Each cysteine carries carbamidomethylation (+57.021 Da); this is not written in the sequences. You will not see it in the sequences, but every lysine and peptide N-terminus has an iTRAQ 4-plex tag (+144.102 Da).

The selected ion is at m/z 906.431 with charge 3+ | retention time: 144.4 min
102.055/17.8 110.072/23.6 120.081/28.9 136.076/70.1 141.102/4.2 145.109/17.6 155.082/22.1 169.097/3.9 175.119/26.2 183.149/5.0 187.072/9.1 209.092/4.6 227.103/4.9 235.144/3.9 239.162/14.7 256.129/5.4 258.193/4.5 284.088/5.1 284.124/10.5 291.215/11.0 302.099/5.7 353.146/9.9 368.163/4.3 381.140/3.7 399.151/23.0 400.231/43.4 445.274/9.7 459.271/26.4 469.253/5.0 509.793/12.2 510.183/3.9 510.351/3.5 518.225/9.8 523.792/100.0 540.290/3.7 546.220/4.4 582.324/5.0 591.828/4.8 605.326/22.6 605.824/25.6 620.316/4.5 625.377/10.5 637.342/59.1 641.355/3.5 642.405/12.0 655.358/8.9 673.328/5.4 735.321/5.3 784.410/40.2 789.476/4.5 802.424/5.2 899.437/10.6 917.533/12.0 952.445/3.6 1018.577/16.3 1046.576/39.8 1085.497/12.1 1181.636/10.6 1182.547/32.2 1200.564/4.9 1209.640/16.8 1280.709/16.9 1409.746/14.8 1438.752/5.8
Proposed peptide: LIRDFQEYVEPGEDFPAS[Phospho]PQR (confident)
PTMs: phosphorylation on S18
Theoretical neutral mass: 2716.2656 Da
Backbone bonds with an ion: 9 of 20
Species: Mus musculus
Neutral mass: 2716.271 Da
Residues the ladder does not order: I2-D4, V9-F15, P16-S18, P19-Q20
Labelled peaks: {"y1": 175.12, "y3": 400.23, "y6": 735.32, "y6^2": 368.16, "b1": 258.19, "b4": 642.41, "b5": 789.48, "b6": 917.53, "b6^2": 459.27, "b7": 1046.58, "b7^2": 523.79, "b8": 1209.64, "b8^2": 605.33, "y4-H3PO4": 469.25, "y5-H3PO4": 540.29, "y6-H3PO4": 637.34, "y7-H3PO4": 784.41, "y8-H3PO4": 899.44, "y10-H3PO4": 1085.50, "y11-H3PO4": 1182.55, "b3-NH3": 510.35, "b4-NH3": 625.38, "a7": 1018.58, "internal PA-CO": 141.10, "internal PG": 155.08, "internal PA": 169.10, "internal GE": 187.07, "internal EP-H2O": 209.09, "internal EP": 227.10, "internal GED-H2O": 284.09, "internal EPG": 284.12, "internal GED": 302.10, "internal PGED": 399.15, "internal PGEDF": 546.22, "Imm-E": 102.06, "Imm-F": 120.08, "Imm-Y": 136.08, "cleaved tag": 145.11, "b8^2 iso1": 605.82}

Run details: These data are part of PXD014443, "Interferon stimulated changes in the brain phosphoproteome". This one is from Mus musculus. Sample details: material: primary astrocytes; extract: singly phosphorylated peptides; fraction: 2. The digestion used trypsin. Measurements were performed with Q Exactive as the instrument.